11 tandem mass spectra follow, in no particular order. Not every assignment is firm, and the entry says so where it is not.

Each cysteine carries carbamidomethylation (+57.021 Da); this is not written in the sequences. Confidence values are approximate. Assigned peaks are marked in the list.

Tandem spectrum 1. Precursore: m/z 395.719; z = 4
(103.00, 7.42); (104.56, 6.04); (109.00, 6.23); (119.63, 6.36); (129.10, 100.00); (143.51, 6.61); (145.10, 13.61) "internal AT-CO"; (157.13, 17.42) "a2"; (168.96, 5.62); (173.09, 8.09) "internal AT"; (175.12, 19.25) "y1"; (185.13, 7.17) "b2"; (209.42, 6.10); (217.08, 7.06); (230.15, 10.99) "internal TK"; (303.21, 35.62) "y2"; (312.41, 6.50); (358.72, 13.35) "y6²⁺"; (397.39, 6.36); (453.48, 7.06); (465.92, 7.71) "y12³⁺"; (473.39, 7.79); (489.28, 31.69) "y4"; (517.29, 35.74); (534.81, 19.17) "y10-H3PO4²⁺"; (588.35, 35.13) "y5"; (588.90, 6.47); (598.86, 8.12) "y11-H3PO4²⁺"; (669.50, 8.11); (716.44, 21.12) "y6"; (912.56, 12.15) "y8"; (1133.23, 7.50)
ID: LATKSS[Phospho]PVKVGEKR
Estimated confidence: 0.80
Alternative assignments: LATKS[Phospho]SPVKVGEKR (0.20)

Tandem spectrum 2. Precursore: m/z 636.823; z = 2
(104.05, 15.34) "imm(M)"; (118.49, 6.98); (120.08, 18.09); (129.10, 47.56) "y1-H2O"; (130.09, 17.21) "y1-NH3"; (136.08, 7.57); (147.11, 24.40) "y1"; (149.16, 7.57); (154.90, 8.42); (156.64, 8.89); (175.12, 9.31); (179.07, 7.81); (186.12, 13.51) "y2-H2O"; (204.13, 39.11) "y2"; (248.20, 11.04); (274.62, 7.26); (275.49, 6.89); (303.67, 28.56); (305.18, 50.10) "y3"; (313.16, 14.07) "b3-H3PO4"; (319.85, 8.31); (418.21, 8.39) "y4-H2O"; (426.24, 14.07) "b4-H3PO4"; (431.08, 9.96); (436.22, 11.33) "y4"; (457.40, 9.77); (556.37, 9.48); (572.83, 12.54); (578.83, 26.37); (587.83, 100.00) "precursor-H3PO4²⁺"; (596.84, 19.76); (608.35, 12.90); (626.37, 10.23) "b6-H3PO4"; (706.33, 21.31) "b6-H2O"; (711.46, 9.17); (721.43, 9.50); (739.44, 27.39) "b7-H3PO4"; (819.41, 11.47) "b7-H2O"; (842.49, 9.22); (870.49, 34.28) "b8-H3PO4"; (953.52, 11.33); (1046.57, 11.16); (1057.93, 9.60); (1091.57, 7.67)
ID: RSS[Phospho]LLSLMTGK
Estimated confidence: 0.60
Alternative assignments: RS[Phospho]SLLSLMTGK (0.35)

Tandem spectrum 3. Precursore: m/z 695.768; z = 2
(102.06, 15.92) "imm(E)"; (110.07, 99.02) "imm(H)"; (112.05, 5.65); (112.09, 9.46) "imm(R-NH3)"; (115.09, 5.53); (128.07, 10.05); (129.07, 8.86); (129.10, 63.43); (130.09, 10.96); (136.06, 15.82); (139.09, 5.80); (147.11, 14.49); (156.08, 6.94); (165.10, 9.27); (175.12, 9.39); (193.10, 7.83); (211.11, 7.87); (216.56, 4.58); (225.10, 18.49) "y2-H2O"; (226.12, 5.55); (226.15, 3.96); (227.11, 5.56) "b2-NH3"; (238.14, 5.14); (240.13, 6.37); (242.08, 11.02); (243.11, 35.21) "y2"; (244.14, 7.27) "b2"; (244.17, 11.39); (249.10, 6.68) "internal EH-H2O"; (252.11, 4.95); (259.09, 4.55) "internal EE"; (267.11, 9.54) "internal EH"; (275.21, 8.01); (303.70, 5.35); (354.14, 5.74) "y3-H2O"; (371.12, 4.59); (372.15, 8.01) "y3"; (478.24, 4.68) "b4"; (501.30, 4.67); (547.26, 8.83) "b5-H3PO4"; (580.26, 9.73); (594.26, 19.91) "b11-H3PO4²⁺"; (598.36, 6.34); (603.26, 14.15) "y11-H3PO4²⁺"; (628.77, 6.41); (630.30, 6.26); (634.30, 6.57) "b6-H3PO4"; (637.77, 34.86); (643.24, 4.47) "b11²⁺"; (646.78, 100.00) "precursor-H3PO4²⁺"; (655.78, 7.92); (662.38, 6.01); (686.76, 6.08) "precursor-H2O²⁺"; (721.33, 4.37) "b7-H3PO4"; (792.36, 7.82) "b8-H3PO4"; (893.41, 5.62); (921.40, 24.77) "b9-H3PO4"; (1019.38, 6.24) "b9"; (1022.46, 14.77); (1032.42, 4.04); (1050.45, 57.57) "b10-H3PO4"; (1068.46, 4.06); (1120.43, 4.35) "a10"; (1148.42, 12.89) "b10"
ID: SRSFS[Phospho]SSAEEHS
Estimated confidence: 0.50
Alternative assignments: SRSFSS[Phospho]SAEEHS (0.25); SRSFSSS[Phospho]AEEHS (0.20)

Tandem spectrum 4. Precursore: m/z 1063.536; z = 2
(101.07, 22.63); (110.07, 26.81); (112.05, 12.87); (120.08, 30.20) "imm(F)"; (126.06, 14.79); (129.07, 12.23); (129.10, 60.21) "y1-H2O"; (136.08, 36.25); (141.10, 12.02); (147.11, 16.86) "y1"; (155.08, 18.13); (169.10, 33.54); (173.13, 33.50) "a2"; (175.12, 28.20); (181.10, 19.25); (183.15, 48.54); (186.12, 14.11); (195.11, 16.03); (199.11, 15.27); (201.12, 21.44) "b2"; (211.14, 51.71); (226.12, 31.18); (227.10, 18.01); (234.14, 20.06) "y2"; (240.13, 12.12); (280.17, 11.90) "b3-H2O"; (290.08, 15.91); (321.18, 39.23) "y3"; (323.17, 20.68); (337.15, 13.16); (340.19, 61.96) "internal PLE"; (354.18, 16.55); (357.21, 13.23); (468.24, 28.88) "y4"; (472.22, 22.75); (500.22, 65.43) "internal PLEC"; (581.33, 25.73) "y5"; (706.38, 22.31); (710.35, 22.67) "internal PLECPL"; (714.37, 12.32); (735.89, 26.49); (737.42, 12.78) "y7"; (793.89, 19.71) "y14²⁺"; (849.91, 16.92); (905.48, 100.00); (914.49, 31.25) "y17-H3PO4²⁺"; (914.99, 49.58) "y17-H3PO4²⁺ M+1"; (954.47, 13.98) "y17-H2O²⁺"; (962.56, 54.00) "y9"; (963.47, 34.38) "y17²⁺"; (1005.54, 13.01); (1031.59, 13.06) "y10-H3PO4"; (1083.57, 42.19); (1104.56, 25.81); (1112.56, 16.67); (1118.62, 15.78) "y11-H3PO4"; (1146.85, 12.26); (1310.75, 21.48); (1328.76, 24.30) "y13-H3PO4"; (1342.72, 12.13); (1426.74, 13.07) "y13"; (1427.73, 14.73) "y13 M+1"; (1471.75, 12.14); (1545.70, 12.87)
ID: SIPLECPLSS[Phospho]PKGVLFSSK
Estimated confidence: 0.95

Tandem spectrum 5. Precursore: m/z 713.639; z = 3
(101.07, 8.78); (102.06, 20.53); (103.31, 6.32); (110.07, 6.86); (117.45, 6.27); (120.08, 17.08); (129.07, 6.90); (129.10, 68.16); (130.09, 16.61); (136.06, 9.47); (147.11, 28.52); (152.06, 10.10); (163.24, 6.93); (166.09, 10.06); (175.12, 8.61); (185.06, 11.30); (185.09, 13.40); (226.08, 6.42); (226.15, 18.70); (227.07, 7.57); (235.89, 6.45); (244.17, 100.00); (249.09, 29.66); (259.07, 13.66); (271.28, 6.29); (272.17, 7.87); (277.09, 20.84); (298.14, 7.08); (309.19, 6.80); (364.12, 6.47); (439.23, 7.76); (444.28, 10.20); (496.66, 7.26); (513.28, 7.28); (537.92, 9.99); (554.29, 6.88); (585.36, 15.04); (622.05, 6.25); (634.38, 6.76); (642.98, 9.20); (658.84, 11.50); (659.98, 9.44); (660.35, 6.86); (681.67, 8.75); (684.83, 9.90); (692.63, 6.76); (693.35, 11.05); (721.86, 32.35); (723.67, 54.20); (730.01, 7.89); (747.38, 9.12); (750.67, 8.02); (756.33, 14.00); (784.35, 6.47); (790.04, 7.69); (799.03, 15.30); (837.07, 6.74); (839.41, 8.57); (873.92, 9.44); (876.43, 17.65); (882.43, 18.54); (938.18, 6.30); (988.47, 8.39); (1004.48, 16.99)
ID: unidentified

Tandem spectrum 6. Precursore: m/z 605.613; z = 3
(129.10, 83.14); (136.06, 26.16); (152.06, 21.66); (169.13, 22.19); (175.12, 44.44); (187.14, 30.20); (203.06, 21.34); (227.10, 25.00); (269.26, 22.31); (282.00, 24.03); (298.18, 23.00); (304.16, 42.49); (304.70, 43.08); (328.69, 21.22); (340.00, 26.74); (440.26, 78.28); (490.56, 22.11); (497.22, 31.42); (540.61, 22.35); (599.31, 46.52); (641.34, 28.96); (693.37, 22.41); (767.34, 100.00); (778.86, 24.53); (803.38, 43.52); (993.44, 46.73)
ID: no peptide assigned

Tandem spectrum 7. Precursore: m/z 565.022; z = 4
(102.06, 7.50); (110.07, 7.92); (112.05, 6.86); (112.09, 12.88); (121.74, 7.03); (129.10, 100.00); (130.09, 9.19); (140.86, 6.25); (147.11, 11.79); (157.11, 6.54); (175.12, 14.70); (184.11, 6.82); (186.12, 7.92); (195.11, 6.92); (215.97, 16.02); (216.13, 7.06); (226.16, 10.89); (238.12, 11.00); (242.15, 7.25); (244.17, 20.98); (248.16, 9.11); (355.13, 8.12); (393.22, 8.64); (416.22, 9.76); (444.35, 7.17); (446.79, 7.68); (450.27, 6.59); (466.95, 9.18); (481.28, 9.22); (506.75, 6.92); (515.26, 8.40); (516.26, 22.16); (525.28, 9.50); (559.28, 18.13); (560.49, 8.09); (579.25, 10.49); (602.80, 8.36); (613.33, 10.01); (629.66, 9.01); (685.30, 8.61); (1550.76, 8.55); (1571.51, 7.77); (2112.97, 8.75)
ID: unknown

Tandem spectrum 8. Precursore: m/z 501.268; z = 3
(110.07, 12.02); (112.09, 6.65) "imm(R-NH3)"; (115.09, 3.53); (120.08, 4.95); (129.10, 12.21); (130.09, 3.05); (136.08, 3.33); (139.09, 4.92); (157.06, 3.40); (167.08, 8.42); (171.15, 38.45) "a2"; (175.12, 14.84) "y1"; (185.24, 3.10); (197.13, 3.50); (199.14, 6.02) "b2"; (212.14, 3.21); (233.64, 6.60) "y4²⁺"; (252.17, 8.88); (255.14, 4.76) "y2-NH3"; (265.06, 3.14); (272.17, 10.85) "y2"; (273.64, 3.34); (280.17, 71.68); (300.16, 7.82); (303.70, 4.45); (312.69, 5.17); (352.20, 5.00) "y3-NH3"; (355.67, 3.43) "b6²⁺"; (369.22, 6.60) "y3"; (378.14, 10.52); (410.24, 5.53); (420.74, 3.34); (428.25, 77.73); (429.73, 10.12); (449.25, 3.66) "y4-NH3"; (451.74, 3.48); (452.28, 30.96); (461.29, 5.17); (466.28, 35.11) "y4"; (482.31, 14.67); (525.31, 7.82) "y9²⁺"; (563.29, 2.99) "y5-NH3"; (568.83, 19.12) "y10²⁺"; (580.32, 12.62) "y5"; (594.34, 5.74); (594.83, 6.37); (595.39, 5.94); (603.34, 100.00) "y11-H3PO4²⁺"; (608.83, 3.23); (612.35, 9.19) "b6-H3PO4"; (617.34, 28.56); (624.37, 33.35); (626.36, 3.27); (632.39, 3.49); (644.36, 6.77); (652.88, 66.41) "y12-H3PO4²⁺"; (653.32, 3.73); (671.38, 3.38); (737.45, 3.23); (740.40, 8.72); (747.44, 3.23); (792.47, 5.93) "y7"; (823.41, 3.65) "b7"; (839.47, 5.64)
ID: VVS[Phospho]STRLVNPPPR
Estimated confidence: 0.95

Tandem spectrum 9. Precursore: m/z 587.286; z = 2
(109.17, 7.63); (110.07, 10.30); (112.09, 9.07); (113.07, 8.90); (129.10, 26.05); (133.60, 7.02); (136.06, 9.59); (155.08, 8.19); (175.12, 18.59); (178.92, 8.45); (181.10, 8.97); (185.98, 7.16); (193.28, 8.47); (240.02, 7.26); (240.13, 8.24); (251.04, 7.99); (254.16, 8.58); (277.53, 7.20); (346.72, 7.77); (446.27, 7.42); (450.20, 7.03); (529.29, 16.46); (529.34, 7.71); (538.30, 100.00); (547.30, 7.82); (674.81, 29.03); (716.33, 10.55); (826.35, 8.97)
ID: no confident match

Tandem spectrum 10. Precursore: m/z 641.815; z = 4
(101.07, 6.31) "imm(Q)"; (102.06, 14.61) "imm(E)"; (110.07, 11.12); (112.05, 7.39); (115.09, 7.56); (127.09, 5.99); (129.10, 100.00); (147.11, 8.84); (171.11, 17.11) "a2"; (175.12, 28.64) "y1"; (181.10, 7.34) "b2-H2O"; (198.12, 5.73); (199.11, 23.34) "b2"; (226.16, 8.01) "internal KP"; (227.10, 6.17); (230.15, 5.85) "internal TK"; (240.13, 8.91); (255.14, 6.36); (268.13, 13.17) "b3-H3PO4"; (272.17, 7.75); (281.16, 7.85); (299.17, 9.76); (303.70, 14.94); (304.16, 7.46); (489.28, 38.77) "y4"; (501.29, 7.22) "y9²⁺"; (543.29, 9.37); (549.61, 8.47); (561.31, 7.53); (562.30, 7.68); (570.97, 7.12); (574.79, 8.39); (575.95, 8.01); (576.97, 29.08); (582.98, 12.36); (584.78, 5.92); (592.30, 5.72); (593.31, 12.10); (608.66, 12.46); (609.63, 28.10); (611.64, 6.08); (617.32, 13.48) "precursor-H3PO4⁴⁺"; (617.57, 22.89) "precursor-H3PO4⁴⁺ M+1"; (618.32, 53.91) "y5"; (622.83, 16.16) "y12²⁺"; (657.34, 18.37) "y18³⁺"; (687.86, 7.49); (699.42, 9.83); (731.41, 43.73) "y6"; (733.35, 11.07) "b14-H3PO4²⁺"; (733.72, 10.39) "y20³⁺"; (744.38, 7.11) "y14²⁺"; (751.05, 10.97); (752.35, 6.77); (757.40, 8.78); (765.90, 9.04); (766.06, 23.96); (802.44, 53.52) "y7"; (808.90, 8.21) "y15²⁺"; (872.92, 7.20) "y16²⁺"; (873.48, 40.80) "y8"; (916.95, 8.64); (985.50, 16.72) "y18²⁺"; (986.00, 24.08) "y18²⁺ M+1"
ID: TPS[Phospho]TKPKQENEGGEKAALESQVR
Estimated confidence: 0.55
Alternative assignments: T[Phospho]PSTKPKQENEGGEKAALESQVR (0.35); TPST[Phospho]KPKQENEGGEKAALESQVR (0.10)

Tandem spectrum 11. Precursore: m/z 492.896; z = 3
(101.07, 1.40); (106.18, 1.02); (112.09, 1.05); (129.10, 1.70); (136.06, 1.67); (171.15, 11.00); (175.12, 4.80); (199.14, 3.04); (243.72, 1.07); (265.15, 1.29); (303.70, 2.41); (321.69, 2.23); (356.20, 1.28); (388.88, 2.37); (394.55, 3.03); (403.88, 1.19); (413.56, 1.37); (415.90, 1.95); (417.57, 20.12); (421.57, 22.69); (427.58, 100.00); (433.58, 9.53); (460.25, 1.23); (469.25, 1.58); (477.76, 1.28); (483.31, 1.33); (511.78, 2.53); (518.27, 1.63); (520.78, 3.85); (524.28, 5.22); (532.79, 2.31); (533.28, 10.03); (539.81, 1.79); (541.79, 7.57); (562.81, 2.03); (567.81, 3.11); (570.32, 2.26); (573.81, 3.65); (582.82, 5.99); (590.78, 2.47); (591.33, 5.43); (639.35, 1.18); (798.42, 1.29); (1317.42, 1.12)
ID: no reliable match

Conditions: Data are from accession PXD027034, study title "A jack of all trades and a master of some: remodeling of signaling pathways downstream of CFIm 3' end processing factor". The sample was prepared from Homo sapiens. Analysis was carried out on Q Exactive HF.